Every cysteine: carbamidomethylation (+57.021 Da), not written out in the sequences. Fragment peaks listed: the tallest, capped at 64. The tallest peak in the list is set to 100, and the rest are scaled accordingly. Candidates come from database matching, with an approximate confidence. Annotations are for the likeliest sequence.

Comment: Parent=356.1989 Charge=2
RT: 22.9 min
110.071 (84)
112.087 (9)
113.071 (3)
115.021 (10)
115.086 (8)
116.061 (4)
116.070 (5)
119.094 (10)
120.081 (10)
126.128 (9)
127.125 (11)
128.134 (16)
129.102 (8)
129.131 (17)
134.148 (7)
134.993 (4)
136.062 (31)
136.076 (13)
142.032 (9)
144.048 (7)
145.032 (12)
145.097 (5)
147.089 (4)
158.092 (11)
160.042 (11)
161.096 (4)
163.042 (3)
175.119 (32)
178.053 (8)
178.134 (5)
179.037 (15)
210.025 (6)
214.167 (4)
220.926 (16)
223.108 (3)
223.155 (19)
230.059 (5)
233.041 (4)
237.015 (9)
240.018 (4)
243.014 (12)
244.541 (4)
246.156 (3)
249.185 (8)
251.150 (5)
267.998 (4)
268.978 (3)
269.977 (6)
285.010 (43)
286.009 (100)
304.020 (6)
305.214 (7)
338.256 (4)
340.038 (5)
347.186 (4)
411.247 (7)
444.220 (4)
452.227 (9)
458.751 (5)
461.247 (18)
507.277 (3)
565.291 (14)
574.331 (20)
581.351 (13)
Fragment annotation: 110.071 is H immonium; 112.087 is R-NH3 immonium; 158.092 is y1-NH3; 175.119 is y1; 223.155 is a2; 246.156 is y2; 251.150 is b2; 444.220 is y5-NH3; 461.247 is y5; 574.331 is y6
Potential peptides:
1) HIAGSAR	tentative, 45%
2) HLAGSAR	tentative, 45%
Neutral mass: 710.383 Da

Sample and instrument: Organisms in this study: Acyrthosiphon pisum and Mus musculus. Experimental condition: material: tissue membrane protein fraction (pooled TMT mix of six tissues); tmt channels: kidney, heart, brain, liver, brown adipose tissue, white adipose tissue (2 replicates each), tissue mixture; extract: SDC-ACE enriched de-palmitoylated peptides; method: TMTpro labelling, high pH RP fractionation, Orbitrap Exploris 480, HCD; fraction: high pH fraction 03. Enzyme: trypsin. Peptides were fragmented with HCD.